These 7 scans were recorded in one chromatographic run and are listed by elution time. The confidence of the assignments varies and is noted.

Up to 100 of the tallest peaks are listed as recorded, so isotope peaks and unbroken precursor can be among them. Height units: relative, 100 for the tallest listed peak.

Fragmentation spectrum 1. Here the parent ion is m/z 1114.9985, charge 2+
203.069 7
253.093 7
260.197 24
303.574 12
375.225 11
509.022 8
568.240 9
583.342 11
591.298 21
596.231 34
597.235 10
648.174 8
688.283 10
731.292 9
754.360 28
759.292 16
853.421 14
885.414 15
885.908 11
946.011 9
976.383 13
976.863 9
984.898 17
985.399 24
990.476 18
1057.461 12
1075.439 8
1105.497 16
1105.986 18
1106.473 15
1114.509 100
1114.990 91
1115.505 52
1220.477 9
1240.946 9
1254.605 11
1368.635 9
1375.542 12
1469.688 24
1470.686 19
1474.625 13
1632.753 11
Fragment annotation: 260.197 (y2 +LK), 375.225 (y3 +D), 591.298 (y5 +SE), 754.360 (y6 +Y), 853.421 (y7 +V), 990.476 (y8 +H), 1254.605 (y10 +TY), 1368.635 (y11 +N), 1469.688 (y12 +T), 1632.753 (y13 +Y), 885.414 (y14(2+) +H), 596.231 (b5), 759.292 (b6 +Y), 1075.439 (b9 +TNT), 1375.542 (b11 +YH), 688.283 (b11(2+)), 1474.625 (b12 +V), 984.898 (b16(2+)), 1220.477 (b10-H2O), 976.383 (b16-NH3(2+)), 203.069 (a2), 1105.497 (parent-H2O(2+)), 253.093 (DH internal), 597.235 (b5 iso1), 885.908 (y14(2+) iso1), 985.399 (b16(2+) iso1), 1470.686 (y12 iso1)
Peptide candidates:
1) DDLDHYTNTYHVYSEDLK picked at isotope +1 [99%]
Formula: C98H138N24O36; Monoisotopic mass: 2226.9706 Da; Explained intensity: 53%

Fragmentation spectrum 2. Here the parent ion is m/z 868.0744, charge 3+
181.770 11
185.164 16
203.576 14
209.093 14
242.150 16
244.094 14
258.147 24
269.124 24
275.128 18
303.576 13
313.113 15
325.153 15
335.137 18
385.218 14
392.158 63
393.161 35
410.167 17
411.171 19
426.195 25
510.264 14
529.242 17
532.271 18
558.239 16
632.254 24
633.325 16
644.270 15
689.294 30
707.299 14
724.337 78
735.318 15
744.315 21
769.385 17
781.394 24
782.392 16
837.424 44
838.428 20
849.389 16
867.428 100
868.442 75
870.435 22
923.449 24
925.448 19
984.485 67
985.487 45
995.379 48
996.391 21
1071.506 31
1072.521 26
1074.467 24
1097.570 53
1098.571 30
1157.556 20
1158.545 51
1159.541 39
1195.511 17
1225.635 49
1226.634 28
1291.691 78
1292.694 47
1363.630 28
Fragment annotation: 724.337 (y6), 837.424 (y7 +I), 984.485 (y8 +F), 1097.570 (y9 +L), 1225.635 (y10 +Q), 275.128 (b2 +HH), 995.379 (b8), 632.254 (b11(2+) +PGN), 707.299 (y6-NH3), 744.315 (b13-NH3(2+)), 269.124 (NPG internal), 510.264 (PGNLQ internal), 838.428 (y7 iso1), 985.487 (y8 iso1), 996.391 (b8 iso1), 1098.571 (y9 iso1), 1226.634 (y10 iso1)
Peptide candidates:
1) HHVM[+15.9949]NDMNPGNLQLFINAYNSR picked at isotope +1 [55%]
2) HHVMNDM[+15.9949]NPGNLQLFINAYNSR picked at isotope +1 [35%]
The site of the modification is ambiguous.
Protein: N-myc downstream regulated 1 (NDRG1, A0A3Q1M9W0); Residues: 213-234

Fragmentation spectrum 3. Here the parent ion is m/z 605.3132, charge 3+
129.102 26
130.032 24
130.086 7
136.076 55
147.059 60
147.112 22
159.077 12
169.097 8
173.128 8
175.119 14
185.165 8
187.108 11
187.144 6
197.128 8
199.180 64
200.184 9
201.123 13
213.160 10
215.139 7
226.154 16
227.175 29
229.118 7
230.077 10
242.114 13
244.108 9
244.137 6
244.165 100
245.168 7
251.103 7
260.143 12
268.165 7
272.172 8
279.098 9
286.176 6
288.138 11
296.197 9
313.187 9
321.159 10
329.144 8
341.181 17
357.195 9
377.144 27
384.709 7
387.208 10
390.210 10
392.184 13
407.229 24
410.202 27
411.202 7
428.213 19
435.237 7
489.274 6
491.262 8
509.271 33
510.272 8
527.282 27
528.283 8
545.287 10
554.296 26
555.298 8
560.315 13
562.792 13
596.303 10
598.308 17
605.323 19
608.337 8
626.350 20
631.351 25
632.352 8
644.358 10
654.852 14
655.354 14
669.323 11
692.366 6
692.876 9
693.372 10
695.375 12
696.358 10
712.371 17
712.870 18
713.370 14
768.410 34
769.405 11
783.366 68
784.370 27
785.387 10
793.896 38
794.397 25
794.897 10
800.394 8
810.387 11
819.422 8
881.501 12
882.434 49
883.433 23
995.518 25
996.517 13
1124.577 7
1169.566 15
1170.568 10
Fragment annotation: 147.112 (y1 +K), 244.165 (y2 +P), 407.229 (y3 +Y), 554.296 (y4 +F), 669.323 (y5 +D), 783.366 (y6 +N), 392.184 (y6(2+)), 882.434 (y7 +V), 995.518 (y8 +L), 1169.566 (y9 +C[+71.0371]), 159.077 (b2 +TG), 545.287 (b6), 644.358 (b7 +V), 129.102 (y1-H2O), 130.086 (y1-NH3), 226.154 (y2-H2O), 819.422 (y14-NH3(2+)), 242.114 (b3-H2O), 341.181 (b4-H2O), 428.213 (b5-H2O), 527.282 (b6-H2O), 626.350 (b7-H2O), 800.394 (b8-H2O), 268.165 (VSV-H2O internal), 286.176 (VSV internal), 329.144 (VND internal), 377.144 (NDF internal), 387.208 (VC[+71.0371]L internal), 136.076 (imm(Y)), 245.168 (y2 iso1), 528.283 (b6-H2O iso1), 555.298 (y4 iso1), 784.370 (y6 iso1), 883.433 (y7 iso1), 996.517 (y8 iso1), 1170.568 (y9 iso1)
Peptide candidates:
1) TGTVSVVC[+71.0371]LVNDFYPK picked at isotope +1 [99%]
Formula: C82H129N19O25S; Monoisotopic mass: 1811.9128 Da; Explained intensity: 46%

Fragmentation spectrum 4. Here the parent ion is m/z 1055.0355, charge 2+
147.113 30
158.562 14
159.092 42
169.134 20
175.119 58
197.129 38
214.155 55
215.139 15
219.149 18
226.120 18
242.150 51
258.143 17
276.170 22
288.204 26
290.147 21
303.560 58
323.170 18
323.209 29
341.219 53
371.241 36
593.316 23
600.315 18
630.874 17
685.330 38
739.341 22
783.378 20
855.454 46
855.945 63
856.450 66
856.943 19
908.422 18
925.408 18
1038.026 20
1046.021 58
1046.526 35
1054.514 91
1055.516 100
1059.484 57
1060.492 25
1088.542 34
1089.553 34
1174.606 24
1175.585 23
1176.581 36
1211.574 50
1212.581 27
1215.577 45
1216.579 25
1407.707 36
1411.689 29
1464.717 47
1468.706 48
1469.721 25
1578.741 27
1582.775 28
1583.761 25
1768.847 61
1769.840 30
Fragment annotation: 175.119 (y1 +R), 783.378 (y6), 1059.484 (y8 +FE), 1215.577 (y10 +GV), 1411.689 (y12 +PV), 1468.706 (y13 +G), 1582.775 (y14 +N), 1768.847 (y15 +W), 242.150 (b2 +QI), 341.219 (b3 +V), 323.209 (b3-H2O), 214.155 (a2), 1046.021 (parent-H2O(2+)), 169.134 (PV-CO internal), 197.129 (PV internal), 159.092 (imm(W)), 1046.526 (parent-H2O(2+) iso1), 1060.492 (y8 iso1), 1216.579 (y10 iso1), 1469.721 (y13 iso1), 1769.840 (y15 iso1)
Peptide candidates:
1) QIVWNGPVGVFEW[+3.9949]EAFAR [80%]

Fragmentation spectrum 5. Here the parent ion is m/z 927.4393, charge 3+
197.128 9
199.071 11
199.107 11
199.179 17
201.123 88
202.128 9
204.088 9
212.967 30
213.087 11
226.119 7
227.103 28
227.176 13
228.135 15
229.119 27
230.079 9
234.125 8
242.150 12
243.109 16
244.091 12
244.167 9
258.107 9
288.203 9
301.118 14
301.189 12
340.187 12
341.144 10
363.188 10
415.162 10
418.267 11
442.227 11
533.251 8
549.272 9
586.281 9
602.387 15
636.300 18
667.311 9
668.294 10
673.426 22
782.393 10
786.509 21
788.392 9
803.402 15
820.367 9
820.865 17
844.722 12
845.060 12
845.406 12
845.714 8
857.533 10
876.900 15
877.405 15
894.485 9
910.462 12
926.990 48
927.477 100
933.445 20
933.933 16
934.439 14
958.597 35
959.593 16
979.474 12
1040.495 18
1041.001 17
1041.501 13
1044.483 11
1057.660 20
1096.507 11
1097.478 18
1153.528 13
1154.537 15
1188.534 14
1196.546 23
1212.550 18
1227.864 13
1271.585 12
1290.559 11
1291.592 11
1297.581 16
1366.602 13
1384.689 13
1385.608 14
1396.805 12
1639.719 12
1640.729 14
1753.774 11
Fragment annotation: 363.188 (y3 +TDK), 549.272 (y4 +W), 636.300 (y5 +S), 1096.507 (y9), 1153.528 (y10 +G), 1639.719 (y14), 820.367 (y14(2+)), 876.900 (y15(2+) +I), 933.445 (y16(2+) +I), 229.119 (b2 +DL), 201.123 (a2), 202.128 (a2 iso1), 820.865 (y14(2+) iso1), 877.405 (y15(2+) iso1), 1154.537 (y10 iso1), 1640.729 (y14 iso1)
Peptide candidates:
1) DLQDDLNVIIFSDHGMTDISWTDK picked at isotope +2 [60%]
2) DLQDDLN[+0.9840]VIIFSDHGMTDISWTDK picked at isotope +1 [30%]
Deamidation and a 13C precursor both add about 1 Da.
Protein: Glycerophosphocholine choline phosphodiesterase ENPP6 (ENPP6, F1N5C8); Residues: 228-251

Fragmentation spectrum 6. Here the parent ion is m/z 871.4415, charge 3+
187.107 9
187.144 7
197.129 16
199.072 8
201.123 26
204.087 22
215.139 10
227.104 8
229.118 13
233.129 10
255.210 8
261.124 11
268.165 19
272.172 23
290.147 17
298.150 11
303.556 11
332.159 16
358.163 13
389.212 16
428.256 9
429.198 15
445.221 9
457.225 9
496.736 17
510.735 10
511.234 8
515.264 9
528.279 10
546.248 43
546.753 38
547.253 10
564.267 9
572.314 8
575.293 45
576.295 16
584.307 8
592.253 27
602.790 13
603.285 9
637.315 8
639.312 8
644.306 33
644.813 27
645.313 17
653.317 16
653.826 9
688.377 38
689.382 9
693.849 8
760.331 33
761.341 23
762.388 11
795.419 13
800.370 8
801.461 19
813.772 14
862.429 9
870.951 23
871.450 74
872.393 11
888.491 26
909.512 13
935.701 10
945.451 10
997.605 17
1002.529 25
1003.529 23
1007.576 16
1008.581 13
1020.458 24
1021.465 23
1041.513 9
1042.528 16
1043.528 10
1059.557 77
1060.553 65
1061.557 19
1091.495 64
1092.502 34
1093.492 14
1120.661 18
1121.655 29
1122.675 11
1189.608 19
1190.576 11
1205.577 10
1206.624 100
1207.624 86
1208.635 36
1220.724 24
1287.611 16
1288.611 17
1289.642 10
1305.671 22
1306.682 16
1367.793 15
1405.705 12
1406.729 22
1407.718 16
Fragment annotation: 290.147 (y2 +DR), 389.212 (y3 +V), 575.293 (y4 +W), 688.377 (y5 +I), 801.461 (y6 +I), 888.491 (y7 +S), 1002.529 (y8 +N), 1059.557 (y9 +G), 1206.624 (y10 +F), 1305.671 (y11 +V), 1406.729 (y12 +T), 592.253 (b5), 760.331 (b7 +PA), 429.198 (b8(2+) +P), 1020.458 (b9 +Y), 510.735 (b9(2+)), 1091.495 (b10 +A), 546.248 (b10(2+)), 602.790 (b11(2+) +I), 653.317 (b12(2+) +T), 1042.528 (y9-NH3), 1189.608 (y10-NH3), 1287.611 (b12-H2O), 644.306 (b12-H2O(2+)), 693.849 (b13-H2O(2+)), 187.144 (IT-CO internal), 197.129 (IT-H2O internal), 201.123 (TV internal), 215.139 (IT internal), 233.129 (YP-CO internal), 261.124 (YP internal), 332.159 (YPA internal), 511.234 (b9(2+) iso1), 546.753 (b10(2+) iso1), 547.253 (b10(2+) iso2), 576.295 (y4 iso1), 644.813 (b12-H2O(2+) iso1), 645.313 (b12-H2O(2+) iso2), 689.382 (y5 iso1), 1003.529 (y8 iso1), 1021.465 (b9 iso1), 1043.528 (y9-NH3 iso1), 1060.553 (y9 iso1), 1061.557 (y9 iso2), 1092.502 (b10 iso1), 1207.624 (y10 iso1), 1208.635 (y10 iso2), 1288.611 (b12-H2O iso1), 1306.682 (y11 iso1)
Peptide candidates:
1) FGSHYPAPYAITVFGNSIIWVDR picked at isotope +2 [99%]
Formula: C125H176N30O32; Monoisotopic mass: 2609.3067 Da; Explained intensity: 65%; Protein: Low-density lipoprotein receptor-related protein 2 (LRP2, F1N6H1); Residues: 2269-2291

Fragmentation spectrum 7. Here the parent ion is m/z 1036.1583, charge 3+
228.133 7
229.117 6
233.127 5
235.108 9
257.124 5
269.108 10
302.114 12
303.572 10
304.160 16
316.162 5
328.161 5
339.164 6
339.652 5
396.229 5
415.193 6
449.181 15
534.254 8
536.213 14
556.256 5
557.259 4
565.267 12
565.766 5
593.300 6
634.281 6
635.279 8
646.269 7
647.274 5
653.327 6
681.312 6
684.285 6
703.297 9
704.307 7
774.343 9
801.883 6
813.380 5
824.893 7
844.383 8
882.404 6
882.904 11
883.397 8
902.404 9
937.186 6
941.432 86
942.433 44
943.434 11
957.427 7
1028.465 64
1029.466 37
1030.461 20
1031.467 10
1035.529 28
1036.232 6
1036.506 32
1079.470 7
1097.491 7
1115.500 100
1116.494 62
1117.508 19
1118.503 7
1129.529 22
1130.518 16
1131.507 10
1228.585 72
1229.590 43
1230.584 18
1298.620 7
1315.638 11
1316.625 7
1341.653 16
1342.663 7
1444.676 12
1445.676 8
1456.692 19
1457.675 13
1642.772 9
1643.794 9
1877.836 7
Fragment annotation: 304.160 (y2 +ER), 534.254 (y4 +TE), 681.312 (y5 +F), 844.383 (y6 +Y), 941.432 (y7 +P), 1028.465 (y8 +S), 1115.500 (y9 +S), 1341.653 (y11 +LL), 1456.692 (y12 +D), 1642.772 (y13 +W), 269.108 (b2 +MH), 703.297 (b6), 774.343 (b7 +A), 902.404 (b8 +Q), 1129.529 (b10 +QV), 565.267 (b10(2+)), 1228.585 (b11 +V), 1315.638 (b12 +S), 824.893 (b14(2+) +FW), 882.404 (b15(2+) +D), 415.193 (y3-H2O), 1097.491 (y9-H2O), 813.380 (y13-NH3(2+)), 556.256 (b10-H2O(2+)), 1298.620 (b12-NH3), 1444.676 (b13-H2O), 228.133 (QV internal), 229.117 (DL internal), 235.108 (SF internal), 257.124 (QQ internal), 302.114 (WD internal), 328.161 (AQQ internal), 449.181 (FWD internal), 536.213 (SFWD internal), 565.766 (b10(2+) iso1), 704.307 (b6 iso1), 882.904 (b15(2+) iso1), 942.433 (y7 iso1), 943.434 (y7 iso2), 1029.466 (y8 iso1), 1030.461 (y8 iso2), 1031.467 (y8 iso3), 1229.590 (b11 iso1), 1230.584 (b11 iso2), 1342.663 (y11 iso1), 1445.676 (b13-H2O iso1)
Peptide candidates:
1) MHVGMFAQQVVSFWDLLSSPYFTEER picked at isotope +2 [99%]
Formula: C143H206N34O40S2; Monoisotopic mass: 3103.4572 Da; Explained intensity: 71%; Protein: Epiplakin 1 (EPPK1, A0A3Q1LMV9); Residues: 1783-1808

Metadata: The biological source of the sample is Bos taurus. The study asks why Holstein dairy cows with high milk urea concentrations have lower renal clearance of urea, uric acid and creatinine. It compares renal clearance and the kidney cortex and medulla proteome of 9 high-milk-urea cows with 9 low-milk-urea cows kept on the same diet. The sample: strain: German Holstein; material: kidney cortex and medulla; medium: total mixed ration, 15% crude protein. Peptides were generated by digestion with trypsin. Data were collected on Q Exactive HF.